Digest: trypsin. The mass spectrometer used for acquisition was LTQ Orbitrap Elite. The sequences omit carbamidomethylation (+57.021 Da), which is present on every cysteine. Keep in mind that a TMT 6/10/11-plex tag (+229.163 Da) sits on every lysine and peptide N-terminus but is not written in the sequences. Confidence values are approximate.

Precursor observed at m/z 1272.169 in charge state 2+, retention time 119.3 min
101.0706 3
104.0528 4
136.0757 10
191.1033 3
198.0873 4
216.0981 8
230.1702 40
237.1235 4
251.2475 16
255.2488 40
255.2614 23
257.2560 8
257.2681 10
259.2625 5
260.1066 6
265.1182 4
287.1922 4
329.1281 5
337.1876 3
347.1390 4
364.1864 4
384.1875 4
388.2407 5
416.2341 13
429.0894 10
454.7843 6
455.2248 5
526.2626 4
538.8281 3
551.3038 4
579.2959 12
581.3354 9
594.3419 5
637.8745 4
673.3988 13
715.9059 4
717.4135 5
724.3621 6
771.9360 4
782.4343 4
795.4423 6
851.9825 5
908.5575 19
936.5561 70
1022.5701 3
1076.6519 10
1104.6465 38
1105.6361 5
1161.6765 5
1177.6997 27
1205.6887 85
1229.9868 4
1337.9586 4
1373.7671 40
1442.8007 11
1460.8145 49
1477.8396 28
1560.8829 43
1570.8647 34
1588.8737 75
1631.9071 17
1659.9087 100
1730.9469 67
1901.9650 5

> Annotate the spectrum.
191.1033 -> y_2; 287.1922 -> b_1; 416.2341 -> b_2; 579.2959 -> b_3; 936.5561 -> b_4; 1104.6465 -> b_6; 1205.6887 -> b_7; 1460.8145 -> b_10; 1588.8737 -> b_11; 1659.9087 -> b_12; 1730.9469 -> b_13; 1442.8007 -> b_10-H2O; 1570.8647 -> b_11-H2O; 388.2407 -> a_2; 551.3038 -> a_3; 908.5575 -> a_4; 1076.6519 -> a_6; 1177.6997 -> a_7; 1560.8829 -> a_11; 1631.9071 -> a_12; 198.0873 -> internal-SQ-H2O; 216.0981 -> internal-SQ; 237.1235 -> internal-YT-CO; 260.1066 -> internal-MQ; 265.1182 -> internal-YT; 329.1281 -> internal-MQS-H2O; 347.1390 -> internal-MQS; 364.1864 -> internal-SLY; 384.1875 -> internal-PASQ; 455.2248 -> internal-PASQA; 526.2626 -> internal-PASQAA; 101.0706 -> imm(Q); 104.0528 -> imm(M); 136.0757 -> imm(Y); 230.1702 -> intact tag

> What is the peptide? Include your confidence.
GEYKPATPASQAAMQSLYTA
Chance of being right: 0.99

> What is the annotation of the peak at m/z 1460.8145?
The signal at m/z 1460.8145 is annotated b_10: the first 10 residues (GEYKPATPAS), charge 1+.

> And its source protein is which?
Fructose-bisphosphate aldolase (A0A3Q2EIU3), residues 342 to 361; number of other genes with the same peptide: 1.

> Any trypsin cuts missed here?
Missed cleavages: none.

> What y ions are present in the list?
y2.